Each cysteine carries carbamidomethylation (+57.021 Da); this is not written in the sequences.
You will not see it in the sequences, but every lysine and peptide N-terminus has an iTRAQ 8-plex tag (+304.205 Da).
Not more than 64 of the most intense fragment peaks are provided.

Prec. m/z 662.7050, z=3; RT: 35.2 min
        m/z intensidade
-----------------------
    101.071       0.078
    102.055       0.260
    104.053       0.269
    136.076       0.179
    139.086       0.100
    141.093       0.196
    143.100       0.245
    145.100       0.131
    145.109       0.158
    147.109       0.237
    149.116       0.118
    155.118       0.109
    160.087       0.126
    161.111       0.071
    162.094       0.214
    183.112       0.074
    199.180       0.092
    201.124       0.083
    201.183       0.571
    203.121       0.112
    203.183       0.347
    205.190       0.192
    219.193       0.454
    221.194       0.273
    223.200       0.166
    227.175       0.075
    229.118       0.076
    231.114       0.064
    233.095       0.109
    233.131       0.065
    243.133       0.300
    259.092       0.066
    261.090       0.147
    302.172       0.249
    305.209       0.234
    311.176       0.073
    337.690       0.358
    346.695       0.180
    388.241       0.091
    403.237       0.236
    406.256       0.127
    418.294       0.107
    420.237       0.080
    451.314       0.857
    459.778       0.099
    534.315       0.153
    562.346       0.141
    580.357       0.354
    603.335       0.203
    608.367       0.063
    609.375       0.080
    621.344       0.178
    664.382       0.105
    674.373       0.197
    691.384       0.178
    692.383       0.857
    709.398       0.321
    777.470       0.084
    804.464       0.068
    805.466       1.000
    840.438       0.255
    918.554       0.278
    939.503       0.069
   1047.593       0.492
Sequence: TQSALLEVMEEK
Match confidence: very strong
Theoretical neutral mass: 1985.0965 Da
Error: -1.7 ppm
Intensity explained: 57%
Bonds covered: 11 of 11
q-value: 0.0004
From protein: Magnesium chelatase (MAE_36700, B0JNR2)
Species: Microcystis aeruginosa
Fragment assignments:
805.466,b5
692.383,b4
451.314,y1
1047.593,b7
580.357,y2
709.398,y3
243.133,LE internal
918.554,b6
104.053,imm(M)
102.055,imm(E)
840.438,y4
305.209,cleaved tag
603.335,b3-H2O
674.373,b4-H2O
621.344,b3
691.384,y3-H2O
534.315,b2
261.090,ME internal
562.346,y2-H2O
406.256,b1
203.121,VM-CO internal
233.095,ME-CO internal
199.180,LL-CO internal
777.470,a5
201.124,EV-CO internal
101.071,imm(Q)
229.118,EV internal
227.175,LL internal
939.503,y5
259.092,EE internal
231.114,VM internal

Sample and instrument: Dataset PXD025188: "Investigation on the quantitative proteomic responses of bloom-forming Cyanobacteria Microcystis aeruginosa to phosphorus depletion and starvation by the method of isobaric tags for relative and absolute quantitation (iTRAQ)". Biological source: Microcystis aeruginosa. The study asks how phosphorus limitation changes the proteome of the bloom-forming cyanobacterium Microcystis aeruginosa FACHB-905 and its microcystin production. Cultures were grown for 7 days at 5.4, 0.054 or 0 mg/L phosphorus, and biological replicates were combined in one 8-plex iTRAQ experiment. The runs are the 15 SCX fractions of that single labelled mixture. Sample conditions: strain: FACHB-905; material: cells; medium: BG-11 with varied phosphorus; time: 7 days; mixed conditions: phosphorus 5.4 mg/L (2 replicates), 0.054 mg/L (3 replicates), 0 mg/L (3 replicates); fraction: SCX fraction 5. Digestion of the proteins employed trypsin. Measured on Q Exactive HF (HCD).